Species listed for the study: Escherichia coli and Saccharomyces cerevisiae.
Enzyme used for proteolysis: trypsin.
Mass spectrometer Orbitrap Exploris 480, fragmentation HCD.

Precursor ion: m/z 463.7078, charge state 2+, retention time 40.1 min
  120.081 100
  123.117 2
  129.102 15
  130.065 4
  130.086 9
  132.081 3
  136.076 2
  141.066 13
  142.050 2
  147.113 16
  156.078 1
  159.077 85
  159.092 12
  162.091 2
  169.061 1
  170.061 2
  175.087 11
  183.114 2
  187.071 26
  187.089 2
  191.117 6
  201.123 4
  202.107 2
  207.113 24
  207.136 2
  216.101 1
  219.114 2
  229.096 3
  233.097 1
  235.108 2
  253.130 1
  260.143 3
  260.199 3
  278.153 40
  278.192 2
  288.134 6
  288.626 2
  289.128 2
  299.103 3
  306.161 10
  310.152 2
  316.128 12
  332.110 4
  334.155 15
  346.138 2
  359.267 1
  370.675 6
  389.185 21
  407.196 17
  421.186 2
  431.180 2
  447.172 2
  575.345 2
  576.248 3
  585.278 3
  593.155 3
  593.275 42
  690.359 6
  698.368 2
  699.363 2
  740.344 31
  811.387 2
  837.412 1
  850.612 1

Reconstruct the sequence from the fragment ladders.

Precursor m/z 463.7078, charge 2+, neutral mass 925.401 Da.

Beginning at water plus a proton (19.018), read the y ions from the C-terminus:
y1 147.113: +128.095 = K
y2 278.153: +131.040 = M
y3 407.196: +129.043 = E
y4 593.275: +186.079 = W
y5 740.344: +147.069 = F
y6 811.387: +71.043 = A
MH+ exceeds the last y ion by 115.02, corresponding to D

The match is DAFWEMK (calculated mass 925.400 Da).

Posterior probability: 99%
Labelled peaks:
immonium F	120.081
y1-H2O	129.102
y1-NH3	130.086
y1	147.113
a2	159.077
immonium W	159.092
b2-H2O	169.061
b2	187.071
internal AF-CO	191.117
internal AF	219.114
y2-H2O	260.143
y2	278.153
y4-H2O(2+)	288.134
y4-NH3(2+)	288.626
internal FW-CO	306.161
b3-H2O	316.128
internal FW	334.155
y5(2+)	370.675
y3-H2O	389.185
y3	407.196
internal WEM	447.172
y4-NH3	576.248
y4	593.275
y5	740.344
y6	811.387